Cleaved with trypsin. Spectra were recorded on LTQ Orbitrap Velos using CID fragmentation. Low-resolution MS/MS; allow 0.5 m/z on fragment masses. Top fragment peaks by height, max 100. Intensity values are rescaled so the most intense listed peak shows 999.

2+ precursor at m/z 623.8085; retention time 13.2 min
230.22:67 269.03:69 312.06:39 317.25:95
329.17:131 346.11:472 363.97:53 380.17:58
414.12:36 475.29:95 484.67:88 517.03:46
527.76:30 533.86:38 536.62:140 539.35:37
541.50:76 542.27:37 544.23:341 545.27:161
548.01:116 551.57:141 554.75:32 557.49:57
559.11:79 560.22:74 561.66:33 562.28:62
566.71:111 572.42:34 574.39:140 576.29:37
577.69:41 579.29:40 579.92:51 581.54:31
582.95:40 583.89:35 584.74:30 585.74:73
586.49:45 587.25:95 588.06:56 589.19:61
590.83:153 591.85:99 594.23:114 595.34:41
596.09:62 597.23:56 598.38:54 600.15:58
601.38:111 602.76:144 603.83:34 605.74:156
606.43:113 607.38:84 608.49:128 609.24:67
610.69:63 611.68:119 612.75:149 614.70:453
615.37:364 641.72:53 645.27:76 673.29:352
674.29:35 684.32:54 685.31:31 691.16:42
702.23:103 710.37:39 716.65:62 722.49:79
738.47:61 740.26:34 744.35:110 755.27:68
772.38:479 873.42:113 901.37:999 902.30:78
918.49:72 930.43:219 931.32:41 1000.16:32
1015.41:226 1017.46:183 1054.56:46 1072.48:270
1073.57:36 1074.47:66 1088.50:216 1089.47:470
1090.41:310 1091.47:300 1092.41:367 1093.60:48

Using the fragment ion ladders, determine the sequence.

The uncharged mass of the precursor at m/z 623.8085 (2+) is 1245.602 Da.

y series, read from the C-terminus, starting from water plus a proton (19.018):
y 346.11: +327.09 = a gap (could be C(+125.05) + V, in either order)
y 475.29: +129.18 = E
y 574.39: +99.10 = V
y 702.23: +127.84 = Q
y 930.43: +228.20 = C(+125.05)
The last y ion falls 316.18 short of MH+, which corresponds to S with the terminal +229.16

b ladder, starting at 1.007 for a proton, read from the N-terminus:
b1 317.25: +316.24 = S with the terminal +229.16
b2 545.27: +228.02 = C(+125.05)
b3 673.29: +128.02 = Q
b4 772.38: +99.09 = V
b5 901.37: +128.99 = E
b6 1015.41: +114.04 = N
b7 1072.48: +57.07 = G
Gap from the last b ion to MH+ - H2O: 156.12 = R

The peptide that matches is [TMT6plex]-SC[Nethylmaleimide]QVENGR, with a calculated mass of 1245.597 Da.

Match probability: 0.99
What each peak is:
b1	317.25
y3-NH3	329.17
y3	346.11
y4	475.29
b2	545.27
y5	574.39
prec-H2O++	614.70
a3	645.27
b3	673.29
b3 iso1	674.29
y6-H2O	684.32
y6	702.23
a4	744.35
b4-NH3	755.27
b4	772.38
a5	873.42
b5	901.37
b5 iso1	902.30
y7	930.43
y7 iso1	931.32
b6	1015.41
b7-H2O	1054.56
b7	1072.48
b7 iso1	1073.57